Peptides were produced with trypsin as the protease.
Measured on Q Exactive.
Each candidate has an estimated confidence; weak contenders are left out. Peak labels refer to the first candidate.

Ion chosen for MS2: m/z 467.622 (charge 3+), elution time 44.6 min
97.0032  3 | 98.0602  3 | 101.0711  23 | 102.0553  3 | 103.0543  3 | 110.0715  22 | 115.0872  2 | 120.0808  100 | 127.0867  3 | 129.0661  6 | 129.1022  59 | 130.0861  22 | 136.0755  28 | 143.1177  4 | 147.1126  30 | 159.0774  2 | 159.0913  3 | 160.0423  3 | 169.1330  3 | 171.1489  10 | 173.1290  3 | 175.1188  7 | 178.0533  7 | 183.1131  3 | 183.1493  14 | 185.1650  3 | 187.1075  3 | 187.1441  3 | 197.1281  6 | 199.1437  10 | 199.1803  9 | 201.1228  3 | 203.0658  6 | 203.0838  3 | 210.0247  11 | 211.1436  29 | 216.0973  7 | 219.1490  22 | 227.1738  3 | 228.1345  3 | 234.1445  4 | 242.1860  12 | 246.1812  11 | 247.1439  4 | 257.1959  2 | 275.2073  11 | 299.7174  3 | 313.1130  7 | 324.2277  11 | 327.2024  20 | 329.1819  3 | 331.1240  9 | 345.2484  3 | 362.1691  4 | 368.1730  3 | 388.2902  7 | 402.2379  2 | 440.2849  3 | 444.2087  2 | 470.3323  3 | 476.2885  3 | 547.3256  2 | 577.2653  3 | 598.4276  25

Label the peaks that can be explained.
y1 +K at 147.1126; y2 +K at 275.2073; y3 +I at 388.2902; y5 +PL at 598.4276; y5^2 at 299.7174; b2 +FV at 247.1439; b3 +D at 362.1691; b5 +SQ at 577.2653; y1-H2O at 129.1022; y1-NH3 at 130.0861; y2-H2O at 257.1959; a2 at 219.1490; DSQ-H2O internal at 313.1130; LLP internal at 324.2277; SQL internal at 329.1819; DSQ internal at 331.1240; DSQL internal at 444.2087; imm. Q at 101.0711; imm. F at 120.0808

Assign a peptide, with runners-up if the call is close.
1) FVDSQLLPLIKK (very high, 99%)